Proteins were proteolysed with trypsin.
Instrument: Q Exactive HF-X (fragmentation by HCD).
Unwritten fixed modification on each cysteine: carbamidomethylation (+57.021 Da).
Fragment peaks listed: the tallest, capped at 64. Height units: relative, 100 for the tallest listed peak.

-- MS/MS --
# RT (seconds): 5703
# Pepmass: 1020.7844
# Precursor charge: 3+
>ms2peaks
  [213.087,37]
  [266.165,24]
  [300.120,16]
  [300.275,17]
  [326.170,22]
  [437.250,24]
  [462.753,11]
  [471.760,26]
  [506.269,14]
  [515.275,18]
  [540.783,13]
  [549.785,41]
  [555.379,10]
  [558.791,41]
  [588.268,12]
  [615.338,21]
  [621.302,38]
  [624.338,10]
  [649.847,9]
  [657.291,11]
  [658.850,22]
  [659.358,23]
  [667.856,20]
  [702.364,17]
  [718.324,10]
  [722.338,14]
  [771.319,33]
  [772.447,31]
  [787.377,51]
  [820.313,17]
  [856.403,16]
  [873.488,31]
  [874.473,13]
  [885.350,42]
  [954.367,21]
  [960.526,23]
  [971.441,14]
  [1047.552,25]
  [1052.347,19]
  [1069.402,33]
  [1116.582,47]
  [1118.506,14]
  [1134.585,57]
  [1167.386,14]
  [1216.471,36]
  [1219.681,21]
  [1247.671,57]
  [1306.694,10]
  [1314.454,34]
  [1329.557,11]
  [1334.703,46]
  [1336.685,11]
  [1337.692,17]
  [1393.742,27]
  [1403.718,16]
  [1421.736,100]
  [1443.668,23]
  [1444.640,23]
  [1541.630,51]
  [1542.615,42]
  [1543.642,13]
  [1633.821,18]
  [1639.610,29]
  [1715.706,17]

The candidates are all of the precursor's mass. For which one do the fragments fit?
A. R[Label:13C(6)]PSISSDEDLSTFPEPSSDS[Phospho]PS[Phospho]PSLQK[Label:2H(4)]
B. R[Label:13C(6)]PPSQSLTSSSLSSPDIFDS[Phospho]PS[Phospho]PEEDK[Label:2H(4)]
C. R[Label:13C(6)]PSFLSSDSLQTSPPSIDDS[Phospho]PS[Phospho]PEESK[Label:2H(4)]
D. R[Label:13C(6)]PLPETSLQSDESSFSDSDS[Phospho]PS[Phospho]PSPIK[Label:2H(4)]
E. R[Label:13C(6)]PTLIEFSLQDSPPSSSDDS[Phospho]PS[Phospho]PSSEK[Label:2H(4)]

B
Matched b and y ions stand at 0 for A, 21 for B, 0 for C, 0 for D and 2 for E.

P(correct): 0.99
Assignments: 266.165 y2+ +DK[Label:2H(4)] | 621.302 y5+ +PEE | 885.350 y7+ +PS[Phospho] | 1052.347 y8+ +S[Phospho] | 1167.386 y9+ +D | 1314.454 y10+ +F | 1639.610 y13+ +PDI | 820.313 y13++ | 659.358 b6+ | 772.447 b7+ +L | 873.488 b8+ +T | 437.250 b8++ | 960.526 b9+ +S | 1047.552 b10+ +S | 1134.585 b11+ +S | 1247.671 b12+ +L | 624.338 b12++ | 1334.703 b13+ +S | 667.856 b13++ | 1421.736 b14+ +S | 1633.821 b16+ +PD | 787.377 y7-H3PO4+ | 954.367 y8-H3PO4+ | 1069.402 y9-H3PO4+ | 1216.471 y10-H3PO4+ | 1329.557 y11-H3PO4+ | 1541.630 y13-H3PO4+ | 771.319 y13-H3PO4++ | 1715.706 y15-H3PO4+ | 471.760 b9-H2O++ | 515.275 b10-H2O++ | 1116.582 b11-H2O+ | 558.791 b11-H2O++ | 615.338 b12-H2O++ | 658.850 b13-H2O++ | 1403.718 b14-H2O+ | 702.364 b14-H2O++ | 1219.681 a12+ | 1393.742 a14+ | 213.087 internal PD | 300.120 internal SPD | 326.170 internal PDI | 588.268 internal PDIFD